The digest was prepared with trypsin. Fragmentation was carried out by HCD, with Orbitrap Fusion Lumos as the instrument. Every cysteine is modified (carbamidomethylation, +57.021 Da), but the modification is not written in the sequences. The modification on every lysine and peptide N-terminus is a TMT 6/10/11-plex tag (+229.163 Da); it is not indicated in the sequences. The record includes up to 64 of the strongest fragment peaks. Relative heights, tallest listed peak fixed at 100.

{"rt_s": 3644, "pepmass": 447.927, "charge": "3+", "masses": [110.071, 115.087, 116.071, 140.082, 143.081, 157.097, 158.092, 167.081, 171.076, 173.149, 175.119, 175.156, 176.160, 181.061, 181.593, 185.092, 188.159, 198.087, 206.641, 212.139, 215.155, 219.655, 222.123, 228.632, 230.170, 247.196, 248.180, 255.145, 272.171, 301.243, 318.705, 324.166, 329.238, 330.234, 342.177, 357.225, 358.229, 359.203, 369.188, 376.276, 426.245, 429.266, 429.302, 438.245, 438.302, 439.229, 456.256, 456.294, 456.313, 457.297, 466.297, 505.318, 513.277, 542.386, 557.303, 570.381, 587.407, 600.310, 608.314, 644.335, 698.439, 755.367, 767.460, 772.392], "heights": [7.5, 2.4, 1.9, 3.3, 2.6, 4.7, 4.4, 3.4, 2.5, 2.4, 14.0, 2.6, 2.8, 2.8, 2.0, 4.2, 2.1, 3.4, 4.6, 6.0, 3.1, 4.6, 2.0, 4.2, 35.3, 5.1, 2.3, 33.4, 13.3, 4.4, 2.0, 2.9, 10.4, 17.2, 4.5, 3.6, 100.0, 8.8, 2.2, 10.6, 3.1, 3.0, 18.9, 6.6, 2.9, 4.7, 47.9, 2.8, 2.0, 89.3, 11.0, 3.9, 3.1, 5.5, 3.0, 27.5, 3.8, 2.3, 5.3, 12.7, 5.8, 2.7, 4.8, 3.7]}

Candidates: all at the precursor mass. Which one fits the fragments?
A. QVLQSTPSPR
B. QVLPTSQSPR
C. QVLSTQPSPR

A, i.e. QVLQSTPSPR. How many b and y ions match? 12 for A, 7 for B and 9 for C.

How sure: firm, 99%
Annotated peaks: 175.119: y1 | 272.171: y2 | 359.203: y3 | 456.256: y4 | 228.632: y4^2 | 557.303: y5 | 644.335: y6 | 772.392: y7 | 358.229: b1 | 457.297: b2 | 570.381: b3 | 698.439: b4 | 158.092: y1-NH3 | 255.145: y2-NH3 | 342.177: y3-NH3 | 438.245: y4-H2O | 439.229: y4-NH3 | 755.367: y7-NH3 | 767.460: b5-H2O | 330.234: a1 | 429.302: a2 | 542.386: a3 | 157.097: internal PS-CO | 167.081: internal PS-H2O | 185.092: internal PS | 230.170: tag ion